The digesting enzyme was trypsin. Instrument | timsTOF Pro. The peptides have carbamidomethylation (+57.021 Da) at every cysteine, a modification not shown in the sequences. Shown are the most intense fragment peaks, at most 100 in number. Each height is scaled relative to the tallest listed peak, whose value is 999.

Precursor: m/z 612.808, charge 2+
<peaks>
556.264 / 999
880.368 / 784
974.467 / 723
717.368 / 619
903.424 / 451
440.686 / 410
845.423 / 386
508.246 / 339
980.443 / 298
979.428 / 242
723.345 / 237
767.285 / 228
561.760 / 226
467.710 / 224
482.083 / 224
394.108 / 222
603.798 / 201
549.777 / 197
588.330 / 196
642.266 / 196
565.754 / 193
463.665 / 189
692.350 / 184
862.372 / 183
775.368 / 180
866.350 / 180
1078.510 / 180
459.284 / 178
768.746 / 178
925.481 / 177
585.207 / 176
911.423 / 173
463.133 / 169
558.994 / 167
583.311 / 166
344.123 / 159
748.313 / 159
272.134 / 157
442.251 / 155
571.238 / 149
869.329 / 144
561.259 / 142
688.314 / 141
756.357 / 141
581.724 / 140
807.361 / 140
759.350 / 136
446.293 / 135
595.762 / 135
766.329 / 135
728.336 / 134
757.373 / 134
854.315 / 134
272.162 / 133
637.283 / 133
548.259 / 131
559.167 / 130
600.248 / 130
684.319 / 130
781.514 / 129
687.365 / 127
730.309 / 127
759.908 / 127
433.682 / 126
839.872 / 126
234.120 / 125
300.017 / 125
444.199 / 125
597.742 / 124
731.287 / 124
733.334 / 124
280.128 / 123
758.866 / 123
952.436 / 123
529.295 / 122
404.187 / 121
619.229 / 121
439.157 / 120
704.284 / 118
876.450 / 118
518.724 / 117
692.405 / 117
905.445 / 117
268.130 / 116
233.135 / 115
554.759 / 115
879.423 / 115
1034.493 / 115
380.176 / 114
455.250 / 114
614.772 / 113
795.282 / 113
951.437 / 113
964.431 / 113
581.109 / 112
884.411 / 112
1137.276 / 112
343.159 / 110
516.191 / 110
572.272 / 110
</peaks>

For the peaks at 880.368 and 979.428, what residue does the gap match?
The match is valine (V): gap 99.060, residue mass 99.068.

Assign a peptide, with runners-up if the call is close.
{"LHEQEENVVK": "almost certain, 99%"}

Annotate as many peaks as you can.
- y4, 459.284
- y5, 588.330
- y6, 717.368
- y7, 845.423
- y8, 974.467
- y9²⁺, 556.264
- b4, 508.246
- b5, 637.283
- b6, 766.329
- b7, 880.368
- b7²⁺, 440.686
- b8, 979.428
- b9, 1078.510
- b2-H2O, 233.135
- b6-H2O, 748.313
- b7-H2O, 862.372
- a8, 951.437
- p-H2O²⁺, 603.798
- int. ENV, 343.159
- a8 M+1, 952.436

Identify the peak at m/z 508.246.
The peak at m/z 508.246 is b4: the first 4 residues (LHEQ), charge 1+.

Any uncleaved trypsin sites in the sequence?
No missed cleavages.

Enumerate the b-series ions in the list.
b4, b5, b6, b7, b8 and b9.